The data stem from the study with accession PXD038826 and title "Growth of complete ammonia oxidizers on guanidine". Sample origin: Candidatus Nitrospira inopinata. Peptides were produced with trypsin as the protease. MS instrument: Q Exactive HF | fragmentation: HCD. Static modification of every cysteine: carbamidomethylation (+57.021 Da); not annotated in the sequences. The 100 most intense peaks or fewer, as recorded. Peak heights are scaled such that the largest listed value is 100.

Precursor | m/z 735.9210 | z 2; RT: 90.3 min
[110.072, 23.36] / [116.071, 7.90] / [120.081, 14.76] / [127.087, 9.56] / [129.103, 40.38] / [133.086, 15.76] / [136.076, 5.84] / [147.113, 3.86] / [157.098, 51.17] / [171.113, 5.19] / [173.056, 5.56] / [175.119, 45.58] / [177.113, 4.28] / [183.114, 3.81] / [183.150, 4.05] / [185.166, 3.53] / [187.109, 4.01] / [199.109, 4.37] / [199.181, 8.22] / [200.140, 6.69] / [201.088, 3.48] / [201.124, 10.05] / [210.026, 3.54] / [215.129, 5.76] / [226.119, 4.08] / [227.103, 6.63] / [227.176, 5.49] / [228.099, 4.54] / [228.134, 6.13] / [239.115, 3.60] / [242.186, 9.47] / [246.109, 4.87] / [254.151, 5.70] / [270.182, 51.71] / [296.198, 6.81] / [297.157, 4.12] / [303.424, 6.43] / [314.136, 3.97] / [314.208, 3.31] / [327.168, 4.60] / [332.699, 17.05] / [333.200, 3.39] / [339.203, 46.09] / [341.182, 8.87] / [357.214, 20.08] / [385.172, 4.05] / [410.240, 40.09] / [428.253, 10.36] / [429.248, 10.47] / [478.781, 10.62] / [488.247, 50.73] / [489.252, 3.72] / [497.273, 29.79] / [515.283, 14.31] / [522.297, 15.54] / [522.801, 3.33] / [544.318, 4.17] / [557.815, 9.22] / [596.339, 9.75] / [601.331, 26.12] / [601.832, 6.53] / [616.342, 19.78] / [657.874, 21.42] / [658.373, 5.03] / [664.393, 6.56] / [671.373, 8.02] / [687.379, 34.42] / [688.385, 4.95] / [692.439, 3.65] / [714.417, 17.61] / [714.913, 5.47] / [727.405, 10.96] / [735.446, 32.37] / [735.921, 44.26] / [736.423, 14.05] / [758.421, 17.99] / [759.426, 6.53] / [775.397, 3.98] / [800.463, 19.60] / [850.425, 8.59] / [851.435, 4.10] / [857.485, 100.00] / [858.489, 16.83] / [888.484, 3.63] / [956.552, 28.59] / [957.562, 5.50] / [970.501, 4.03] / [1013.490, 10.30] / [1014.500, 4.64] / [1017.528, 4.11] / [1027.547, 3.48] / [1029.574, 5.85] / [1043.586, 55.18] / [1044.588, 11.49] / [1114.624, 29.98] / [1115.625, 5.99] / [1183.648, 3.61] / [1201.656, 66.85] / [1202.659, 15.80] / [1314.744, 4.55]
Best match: (carb)-LISASVGLAKPTDR, good
Mods: carbamylation on the N-terminus | Molecular formula: C63H111N19O21 | Theoretical neutral mass: 1469.8202 Da | Mass error: +4.9 ppm | Bonds covered: 11 of 13 | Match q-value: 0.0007 | Protein match: Pyruvoyl-dependent arginine decarboxylase AaxB (pdaD, A0A0S4KQA6) | Location: 80-93 | Taxon: Candidatus Nitrospira | Observed mass: 1469.827 Da
Peak assignments: y8 (857.49), y12 (1201.66), y10 (1043.59), b2 (270.18), b1 (157.10), y4 (488.25), b3-H2O (339.20), y1 (175.12), precursor²⁺ (735.92), a1 (129.10), b4-H2O (410.24), y6 (687.38), y11 (1114.62), b5-H2O (497.27), y9 (956.55), y12²⁺ (601.33), y13²⁺ (657.87), b3 (357.21), y5 (616.34), y7 (800.46), y8+i (858.49), y12+i (1202.66), y10²⁺ (522.30), b5 (515.28), precursor²⁺+i (736.42), y10+i (1044.59), precursor-NH3²⁺ (727.41), y9²⁺ (478.78), y8²⁺ (429.25), b4 (428.25), internal-IS (201.12), b6-H2O (596.34), a2 (242.19), y11²⁺ (557.82), b7 (671.37), internal-AK (200.14), y12²⁺+i (601.83), y11+i (1115.63), y9+i (957.56), internal-GL (171.11), y13²⁺+i (658.37), y6+i (688.39), internal-SAS (246.11), y13 (1314.74), internal-SAS-H2O (228.10), internal-PT (199.11), internal-SV (187.11), internal-PTD (314.14), internal-IS-H2O (183.11), y4+i (489.25), y12-H2O (1183.65), y10²⁺+i (522.80)